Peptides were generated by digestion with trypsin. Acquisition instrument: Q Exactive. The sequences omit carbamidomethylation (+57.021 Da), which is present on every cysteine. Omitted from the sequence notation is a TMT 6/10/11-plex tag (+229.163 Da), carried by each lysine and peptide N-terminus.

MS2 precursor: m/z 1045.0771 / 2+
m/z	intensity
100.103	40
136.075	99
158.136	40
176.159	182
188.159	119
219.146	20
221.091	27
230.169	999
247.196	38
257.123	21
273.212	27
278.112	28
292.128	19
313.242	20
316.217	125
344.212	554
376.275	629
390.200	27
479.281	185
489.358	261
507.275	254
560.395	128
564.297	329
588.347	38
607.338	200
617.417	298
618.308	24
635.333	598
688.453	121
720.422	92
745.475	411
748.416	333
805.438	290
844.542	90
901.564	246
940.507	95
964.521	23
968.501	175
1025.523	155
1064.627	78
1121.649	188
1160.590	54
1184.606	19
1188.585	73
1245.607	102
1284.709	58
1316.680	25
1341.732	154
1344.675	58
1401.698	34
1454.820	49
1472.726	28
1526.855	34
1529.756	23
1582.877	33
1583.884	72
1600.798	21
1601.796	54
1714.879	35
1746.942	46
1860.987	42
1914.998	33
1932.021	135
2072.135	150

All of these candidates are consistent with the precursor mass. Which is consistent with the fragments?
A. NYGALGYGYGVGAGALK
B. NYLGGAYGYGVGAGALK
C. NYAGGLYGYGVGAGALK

The peptide is NYGALGYGYGVGAGALK (A). Matched b and y ions stand at 29 for A, 24 for B and 26 for C.

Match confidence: confident, 99%
Marked peaks: 376.275 y1; 489.358 y2; 560.395 y3; 617.417 y4; 688.453 y5; 745.475 y6; 844.542 y7; 901.564 y8; 1064.627 y9; 1121.649 y10; 1284.709 y11; 1341.732 y12; 1454.820 y13; 1582.877 y15; 344.212 b1; 507.275 b2; 564.297 b3; 635.333 b4; 748.416 b5; 805.438 b6; 968.501 b7; 1025.523 b8; 1188.585 b9; 1245.607 b10; 1344.675 b11; 1401.698 b12; 1472.726 b13; 1529.756 b14; 1600.798 b15; 618.308 b4-NH3; 316.217 a1; 479.281 a2; 607.338 a4; 720.422 a5; 940.507 a7; 1160.590 a9; 1316.680 a11; 221.091 int. YG; 257.123 int. GAGA; 278.112 int. GYG; 292.128 int. YGA; 136.075 immonium Y; 230.169 cleaved tag